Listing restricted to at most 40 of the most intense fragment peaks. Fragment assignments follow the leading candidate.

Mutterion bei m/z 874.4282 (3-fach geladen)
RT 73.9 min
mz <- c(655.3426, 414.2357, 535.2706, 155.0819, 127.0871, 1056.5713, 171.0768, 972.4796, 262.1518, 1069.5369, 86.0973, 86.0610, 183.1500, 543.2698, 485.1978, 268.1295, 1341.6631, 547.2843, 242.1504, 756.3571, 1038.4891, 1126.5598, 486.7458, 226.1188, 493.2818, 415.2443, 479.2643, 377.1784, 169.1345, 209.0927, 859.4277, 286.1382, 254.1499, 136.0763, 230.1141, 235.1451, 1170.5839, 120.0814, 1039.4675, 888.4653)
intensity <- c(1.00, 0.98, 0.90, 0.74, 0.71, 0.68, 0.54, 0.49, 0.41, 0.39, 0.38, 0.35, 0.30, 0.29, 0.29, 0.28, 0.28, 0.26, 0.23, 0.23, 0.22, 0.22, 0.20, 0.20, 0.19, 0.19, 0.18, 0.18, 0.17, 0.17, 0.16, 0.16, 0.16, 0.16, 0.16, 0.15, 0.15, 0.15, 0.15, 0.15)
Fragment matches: y_4 at 414.2357 | y_7 +P(+15.99)GA at 655.3426 | y_9 +GF at 859.4277 | y_10 +P(+15.99) at 972.4796 | y_10++ at 486.7458 | y_11 +P at 1069.5369 | y_11++ at 535.2706 | y_12 +G at 1126.5598 | y_15 +GSA at 1341.6631 | b_9 at 756.3571 | b_6-H2O at 485.1978 | internal GP-CO at 127.0871 | internal GP at 155.0819 | internal GP(+15.99) at 171.0768 | internal AGP at 226.1188 | internal VGP at 254.1499 | internal GPP(+15.99) at 268.1295 | L/I immonium at 86.0973 | F immonium at 120.0814
Proposed peptides:
1. GSDGSVGPVGP(+15.99)AGP(+15.99)IGSAGPP(+15.99)GFP(+15.99)GAP(+15.99)GPK (prob. 15%)
2. GSDGSVGPVGP(+15.99)AGP(+15.99)IGSAGPP(+15.99)GFP(+15.99)GAPGP(+15.99)K (prob. 5%)
Localization is not certain.

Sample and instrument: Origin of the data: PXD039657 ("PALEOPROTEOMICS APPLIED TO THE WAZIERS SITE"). Recorded for this sample: material: ancient bone (Pleistocene); extract: eFASP tryptic digest. enzyme=trypsin. Measured on Q Exactive Plus.